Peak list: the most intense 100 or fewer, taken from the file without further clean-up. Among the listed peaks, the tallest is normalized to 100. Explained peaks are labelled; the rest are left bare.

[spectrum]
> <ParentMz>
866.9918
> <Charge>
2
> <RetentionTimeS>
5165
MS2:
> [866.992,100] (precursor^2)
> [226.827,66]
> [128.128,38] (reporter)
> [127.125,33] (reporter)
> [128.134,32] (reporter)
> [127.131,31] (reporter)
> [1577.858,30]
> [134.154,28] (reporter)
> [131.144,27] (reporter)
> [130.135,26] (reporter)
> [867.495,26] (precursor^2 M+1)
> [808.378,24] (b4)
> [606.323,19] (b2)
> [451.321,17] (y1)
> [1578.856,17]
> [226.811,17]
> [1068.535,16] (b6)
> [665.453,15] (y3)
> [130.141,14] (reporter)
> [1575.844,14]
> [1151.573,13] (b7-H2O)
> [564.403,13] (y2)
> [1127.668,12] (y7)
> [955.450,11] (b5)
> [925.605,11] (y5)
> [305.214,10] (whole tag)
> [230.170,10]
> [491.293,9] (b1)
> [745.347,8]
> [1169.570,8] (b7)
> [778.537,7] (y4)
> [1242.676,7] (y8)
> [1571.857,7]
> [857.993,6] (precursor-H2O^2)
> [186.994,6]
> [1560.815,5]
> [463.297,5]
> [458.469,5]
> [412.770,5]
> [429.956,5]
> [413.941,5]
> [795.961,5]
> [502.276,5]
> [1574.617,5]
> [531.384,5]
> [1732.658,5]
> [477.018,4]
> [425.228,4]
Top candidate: [TMTpro]-WDSDFLTLK[TMTpro] [99%]
Mods: a TMTpro tag on the N-terminus and a TMTpro tag on K9 | Chemical formula: C69[13C]14H127N13[15N]4O22 | Monoisotopic mass: 1731.9693 Da | Precursor error: -0.1 ppm | Bond coverage: 7 of 8 | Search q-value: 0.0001 | Precursor neutral mass: 1731.969 Da

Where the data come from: The protease here was trypsin. What were the spectra measured on? Orbitrap Fusion Lumos.